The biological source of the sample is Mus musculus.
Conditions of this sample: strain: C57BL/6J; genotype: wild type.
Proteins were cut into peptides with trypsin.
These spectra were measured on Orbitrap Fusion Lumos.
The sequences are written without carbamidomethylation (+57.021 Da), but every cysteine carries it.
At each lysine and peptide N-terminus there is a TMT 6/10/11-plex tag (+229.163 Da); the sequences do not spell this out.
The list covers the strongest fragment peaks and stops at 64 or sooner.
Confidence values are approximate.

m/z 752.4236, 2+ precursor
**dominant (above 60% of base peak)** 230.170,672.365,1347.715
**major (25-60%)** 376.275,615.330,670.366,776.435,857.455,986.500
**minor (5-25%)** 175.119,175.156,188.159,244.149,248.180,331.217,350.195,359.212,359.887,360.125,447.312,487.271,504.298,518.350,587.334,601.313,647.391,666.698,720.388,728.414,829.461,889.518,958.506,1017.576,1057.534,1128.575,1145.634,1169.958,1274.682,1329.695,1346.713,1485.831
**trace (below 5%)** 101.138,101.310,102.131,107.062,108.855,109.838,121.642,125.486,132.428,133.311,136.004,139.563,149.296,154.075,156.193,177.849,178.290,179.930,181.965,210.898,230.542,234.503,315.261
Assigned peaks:
m/z 376.275: y1+ +K
m/z 447.312: y2+ +A
m/z 518.350: y3+ +A
m/z 647.391: y4+ +E
m/z 776.435: y5+ +E
m/z 889.518: y6+ +L
m/z 1017.576: y7+ +Q
m/z 1145.634: y8+ +Q
m/z 359.212: b1+ +E
m/z 487.271: b2+ +Q
m/z 615.330: b3+ +Q
m/z 728.414: b4+ +L
m/z 857.455: b5+ +E
m/z 986.500: b6+ +E
m/z 1057.534: b7+ +A
m/z 1128.575: b8+ +A
m/z 331.217: a1+
m/z 587.334: a3+
m/z 829.461: a5+
m/z 958.506: a6+
m/z 230.170: cleaved tag
Putative peptide: EQQLEEAAK
Confidence: 0.99
Competing matches: nothing close
Mods: only the fixed ones; Calculated monoisotopic mass: 1502.8346 Da; Precursor mass error: -1.3 ppm; Bond coverage: 8 of 8; Source protein: Nuclear mitotic apparatus protein 1 (Numa1, E9Q7G0); Organism: Mus musculus; Neutral mass: 1502.833 Da; Stretches of unproven order: none